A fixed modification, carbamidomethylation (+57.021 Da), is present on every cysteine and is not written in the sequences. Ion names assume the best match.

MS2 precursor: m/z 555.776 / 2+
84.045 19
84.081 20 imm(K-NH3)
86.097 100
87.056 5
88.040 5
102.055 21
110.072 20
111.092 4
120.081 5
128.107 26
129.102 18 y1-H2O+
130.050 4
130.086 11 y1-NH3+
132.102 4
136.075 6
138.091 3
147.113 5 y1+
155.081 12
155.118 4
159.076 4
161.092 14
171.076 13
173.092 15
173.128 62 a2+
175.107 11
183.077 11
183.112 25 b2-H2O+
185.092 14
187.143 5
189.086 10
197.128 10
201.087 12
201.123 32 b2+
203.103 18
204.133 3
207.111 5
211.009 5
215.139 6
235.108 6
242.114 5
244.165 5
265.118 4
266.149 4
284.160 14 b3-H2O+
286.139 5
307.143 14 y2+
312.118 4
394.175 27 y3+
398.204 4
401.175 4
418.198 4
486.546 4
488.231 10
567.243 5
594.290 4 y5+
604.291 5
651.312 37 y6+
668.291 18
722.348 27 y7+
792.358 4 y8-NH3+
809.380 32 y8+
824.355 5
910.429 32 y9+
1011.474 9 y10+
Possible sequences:
  VTTSAGTVSCK (99%)
Modifications: only the fixed ones; Theoretical neutral mass: 1109.5387 Da; Explained intensity: 43%; Measured neutral mass: 1109.537 Da; Order not shown by the fragments: T7-V8

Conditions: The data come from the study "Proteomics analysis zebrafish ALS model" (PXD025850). Source species: Danio rerio. The sample: material: whole larvae; time: 6 days post fertilization. The digest was prepared with trypsin. Instrument = Q Exactive.